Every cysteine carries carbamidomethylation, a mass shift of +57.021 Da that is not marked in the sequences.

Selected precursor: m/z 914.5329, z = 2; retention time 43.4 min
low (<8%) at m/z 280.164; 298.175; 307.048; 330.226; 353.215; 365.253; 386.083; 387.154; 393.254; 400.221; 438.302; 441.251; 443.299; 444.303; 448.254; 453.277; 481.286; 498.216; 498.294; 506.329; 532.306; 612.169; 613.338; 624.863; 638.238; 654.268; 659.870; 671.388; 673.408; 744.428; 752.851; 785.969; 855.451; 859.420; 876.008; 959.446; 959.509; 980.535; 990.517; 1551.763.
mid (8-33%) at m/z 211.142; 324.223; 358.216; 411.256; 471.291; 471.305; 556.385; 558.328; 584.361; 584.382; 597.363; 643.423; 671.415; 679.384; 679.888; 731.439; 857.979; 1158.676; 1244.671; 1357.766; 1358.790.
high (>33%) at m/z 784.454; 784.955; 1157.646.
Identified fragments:
internal LSP-H2O	280.164
internal LSP	298.175
b3	358.216
internal PLLS	411.256
a4	443.299
b4-H2O	453.277
b4	471.291
a5	556.385
b5	584.382
b6	671.415
y12^2+	679.384
y12^2+ iso1	679.888
y6	731.439
y14^2+	784.454
y14^2+ iso1	784.955
y15^2+	857.979
y10	1157.646
y11	1244.671
y12	1357.766
What it could be:
#1 LFPLLSPSIESIEVKR [0.90]
Modifications: none | Formula: C85H142N20O24 | Calculated monoisotopic mass: 1827.0506 Da | Intensity explained: 59% | From protein: Large ribosomal subunit protein bL19 (rplS, P58167) | Protein positions: 79-94 | Taxon: Caulobacter vibrioides | Neutral mass: 1827.051 Da

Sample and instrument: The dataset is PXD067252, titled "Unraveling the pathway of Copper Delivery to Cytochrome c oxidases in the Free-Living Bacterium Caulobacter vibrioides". The analysed material came from Caulobacter vibrioides NA1000. The sample: strain: NA1000; material: whole cells. The protein sample was treated with trypsin for digestion. Mass spectrometer used: timsTOF Pro.